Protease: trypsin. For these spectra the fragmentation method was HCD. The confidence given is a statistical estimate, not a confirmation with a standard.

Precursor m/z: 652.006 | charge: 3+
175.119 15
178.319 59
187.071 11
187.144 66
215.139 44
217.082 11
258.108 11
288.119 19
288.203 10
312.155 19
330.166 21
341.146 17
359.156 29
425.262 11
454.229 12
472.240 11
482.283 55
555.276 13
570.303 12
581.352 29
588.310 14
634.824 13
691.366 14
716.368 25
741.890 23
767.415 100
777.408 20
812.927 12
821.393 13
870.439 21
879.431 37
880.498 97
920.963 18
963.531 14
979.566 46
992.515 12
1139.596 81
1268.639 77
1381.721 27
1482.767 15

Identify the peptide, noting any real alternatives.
{"ITDAATLEC(cam)VIDAVGHLR": "99%"}

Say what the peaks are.
m/z 175.12: y1
m/z 187.07: DA internal
m/z 187.14: a2
m/z 215.14: b2
m/z 217.08: TD internal
m/z 258.11: DAA internal
m/z 288.12: TDA internal
m/z 288.20: y2
m/z 312.16: b3-H2O
m/z 330.17: b3
m/z 359.16: TDAA internal
m/z 425.26: y3
m/z 454.23: b5-H2O
m/z 472.24: b5
m/z 482.28: y4
m/z 555.28: b6-H2O
m/z 570.30: y10^2
m/z 581.35: y5
m/z 634.82: y11^2
m/z 691.37: y12^2
m/z 741.89: y13^2
m/z 767.42: y7
m/z 777.41: y14^2
m/z 812.93: y15^2
m/z 870.44: y16^2
m/z 880.50: y8
m/z 920.96: y17^2
m/z 979.57: y9
m/z 1139.60: y10
m/z 1268.64: y11
m/z 1381.72: y12
m/z 1482.77: y13

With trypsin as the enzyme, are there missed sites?
No site was missed.

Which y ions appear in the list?
y1, y2, y3, y4, y5, y7, y8, y9, y10, y11, y12, y13, y14, y15, y16 and y17.